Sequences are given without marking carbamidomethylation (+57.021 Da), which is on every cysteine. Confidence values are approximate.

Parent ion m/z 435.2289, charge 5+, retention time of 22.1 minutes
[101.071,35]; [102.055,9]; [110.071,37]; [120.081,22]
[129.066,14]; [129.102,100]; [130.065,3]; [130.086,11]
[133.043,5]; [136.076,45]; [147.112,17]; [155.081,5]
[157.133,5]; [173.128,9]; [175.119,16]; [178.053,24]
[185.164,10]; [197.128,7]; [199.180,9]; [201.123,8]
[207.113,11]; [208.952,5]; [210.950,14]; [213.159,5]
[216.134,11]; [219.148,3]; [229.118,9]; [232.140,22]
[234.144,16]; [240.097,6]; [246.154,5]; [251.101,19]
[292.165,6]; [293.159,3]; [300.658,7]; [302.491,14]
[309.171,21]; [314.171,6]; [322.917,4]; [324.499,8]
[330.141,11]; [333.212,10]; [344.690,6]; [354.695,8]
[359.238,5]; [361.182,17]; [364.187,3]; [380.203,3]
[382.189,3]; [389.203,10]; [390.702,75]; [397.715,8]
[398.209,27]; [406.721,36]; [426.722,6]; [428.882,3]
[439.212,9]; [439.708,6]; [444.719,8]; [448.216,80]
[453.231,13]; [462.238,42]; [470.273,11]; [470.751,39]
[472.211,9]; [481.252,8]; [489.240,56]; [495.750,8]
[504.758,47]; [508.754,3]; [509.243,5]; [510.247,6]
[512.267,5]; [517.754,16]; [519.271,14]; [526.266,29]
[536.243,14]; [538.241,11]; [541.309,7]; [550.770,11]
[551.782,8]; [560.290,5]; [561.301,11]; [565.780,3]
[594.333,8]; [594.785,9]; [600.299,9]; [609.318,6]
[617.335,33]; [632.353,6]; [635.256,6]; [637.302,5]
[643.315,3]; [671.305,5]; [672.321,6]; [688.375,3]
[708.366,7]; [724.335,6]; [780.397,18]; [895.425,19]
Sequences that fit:
- SKQHLGGSQQLLN[+0.9840]YKQEGR [very high]
Modified residues: deamidation on N13 | Chemical formula: C92H150N30O31 | Calculated monoisotopic mass: 2171.1083 Da | Backbone bonds with an ion: 15 of 18 | Measured neutral mass: 2171.108 Da | Order not shown by the fragments: S1-K2, Q3-H4
Ions assigned: Imm-Q 101.07 | Imm-E 102.06 | Imm-H 110.07 | Imm-Y 136.08 | y1 175.12 | internal LN[+0.9840]-CO 201.12 | b2 216.13 | internal LN[+0.9840] 229.12 | y2 232.14 | internal YK 292.17 | y5-NH3++ 300.66 | y5++ 309.17 | internal GGSQ 330.14 | b7++ 354.70 | y3 361.18 | y6-NH3++ 382.19 | b8-H2O++ 389.20 | y6++ 390.70 | b8++ 398.21 | y7-H2O++ 439.21 | y7++ 448.22 | b9-H2O++ 453.23 | b9++ 462.24 | y4-NH3 472.21 | b4 481.25 | y4 489.24 | y8-H2O++ 495.75 | y8++ 504.76 | b10-NH3++ 517.75 | b14+++ 519.27 | b10++ 526.27 | y9++ 561.30 | b5 594.33 | y5 617.34 | y6 780.40 | y7 895.43

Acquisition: Organism of origin: Homo sapiens. Conditions of this sample: material: ejaculated spermatozoa. Cleavage enzyme: trypsin. Precursors were fragmented using HCD.